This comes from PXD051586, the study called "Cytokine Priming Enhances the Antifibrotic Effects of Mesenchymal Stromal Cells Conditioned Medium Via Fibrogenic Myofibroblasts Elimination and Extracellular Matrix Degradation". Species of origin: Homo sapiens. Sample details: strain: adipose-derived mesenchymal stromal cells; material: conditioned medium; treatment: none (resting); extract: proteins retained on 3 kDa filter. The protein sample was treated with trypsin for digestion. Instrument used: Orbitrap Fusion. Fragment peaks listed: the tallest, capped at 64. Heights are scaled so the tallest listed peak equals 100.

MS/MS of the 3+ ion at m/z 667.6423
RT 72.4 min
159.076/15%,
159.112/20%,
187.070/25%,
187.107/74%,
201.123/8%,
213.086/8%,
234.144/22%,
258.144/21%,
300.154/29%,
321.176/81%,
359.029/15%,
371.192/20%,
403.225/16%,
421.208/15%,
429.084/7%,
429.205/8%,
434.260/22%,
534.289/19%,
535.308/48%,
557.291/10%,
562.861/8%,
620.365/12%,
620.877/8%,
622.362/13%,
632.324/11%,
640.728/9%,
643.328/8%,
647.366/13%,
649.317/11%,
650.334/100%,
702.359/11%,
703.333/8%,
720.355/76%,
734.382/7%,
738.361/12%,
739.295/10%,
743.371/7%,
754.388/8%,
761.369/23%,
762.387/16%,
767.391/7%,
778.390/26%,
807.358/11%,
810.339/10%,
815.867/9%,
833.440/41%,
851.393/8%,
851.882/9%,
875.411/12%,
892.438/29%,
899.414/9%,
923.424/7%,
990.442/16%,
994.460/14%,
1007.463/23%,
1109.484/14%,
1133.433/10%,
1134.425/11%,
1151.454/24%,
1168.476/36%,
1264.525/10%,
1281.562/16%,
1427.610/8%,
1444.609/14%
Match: ADLAK(cm)YIC(cm)DNQDTISSK (favoured, 75%); else none of these (outside chance, 25%)
Precursor neutral mass: 1999.905 Da
Peak identities:
650.334,y6
321.176,y3
720.355,b6
535.308,y5
833.440,b7
1168.476,y10
300.154,b3
892.438,y8
778.390,y7
187.070,b2
1151.454,y10-NH3
761.369,y7-NH3
1007.463,y9
434.260,y4
234.144,y2
258.144,internal AK(cm)
371.192,b4
534.289,internal LAK(cm)Y
990.442,y9-NH3
1281.562,y11
159.076,a2
421.208,internal AK(cm)Y
1109.484,b9
994.460,b8
1444.609,y12
875.411,y8-NH3
632.324,y6-H2O
807.358,y13-NH3++
557.291,b5
1264.525,y11-NH3
815.867,y13++
899.414,y15-NH3++
851.393,y14++
1427.610,y12-NH3
703.333,b6-NH3
201.123,internal IS